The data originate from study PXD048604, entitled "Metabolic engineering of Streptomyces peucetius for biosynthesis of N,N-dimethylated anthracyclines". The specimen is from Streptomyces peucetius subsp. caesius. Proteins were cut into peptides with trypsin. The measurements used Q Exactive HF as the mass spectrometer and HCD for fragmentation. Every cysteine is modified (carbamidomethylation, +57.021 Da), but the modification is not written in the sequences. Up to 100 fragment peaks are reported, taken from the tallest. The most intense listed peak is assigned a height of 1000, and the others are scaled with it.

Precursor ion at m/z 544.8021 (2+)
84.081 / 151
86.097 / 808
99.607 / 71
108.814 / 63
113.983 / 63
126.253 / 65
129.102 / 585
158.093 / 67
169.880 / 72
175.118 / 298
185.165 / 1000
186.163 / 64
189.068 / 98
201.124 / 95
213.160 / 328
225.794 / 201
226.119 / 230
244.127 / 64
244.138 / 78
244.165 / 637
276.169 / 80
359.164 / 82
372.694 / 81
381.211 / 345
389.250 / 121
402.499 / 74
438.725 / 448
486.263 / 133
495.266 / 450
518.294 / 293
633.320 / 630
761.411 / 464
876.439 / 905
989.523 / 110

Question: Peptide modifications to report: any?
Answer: None.

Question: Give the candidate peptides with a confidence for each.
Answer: VLDKDELTR
Probability correct: 99%

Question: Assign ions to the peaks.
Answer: 175.12 = y1, 276.17 = y2, 389.25 = y3, 518.29 = y4, 633.32 = y5, 761.41 = y6, 381.21 = y6^2, 876.44 = y7, 438.73 = y7^2, 989.52 = y8, 495.27 = y8^2, 213.16 = b2, 158.09 = y1-NH3, 372.69 = y6-NH3^2, 486.26 = y8-H2O^2, 185.17 = a2, 244.13 = DK internal, 84.08 = imm. K-NH3, 86.10 = imm. L/I

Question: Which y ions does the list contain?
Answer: y1, y2, y3, y4, y5, y6, y7 and y8.

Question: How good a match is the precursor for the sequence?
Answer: From the calculated m/z, 544.8009, an error of +2.1 ppm follows.

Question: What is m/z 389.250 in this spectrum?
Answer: m/z 389.250 = y3; the last 3 residues (LTR), charge 1+.

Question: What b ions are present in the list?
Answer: b2.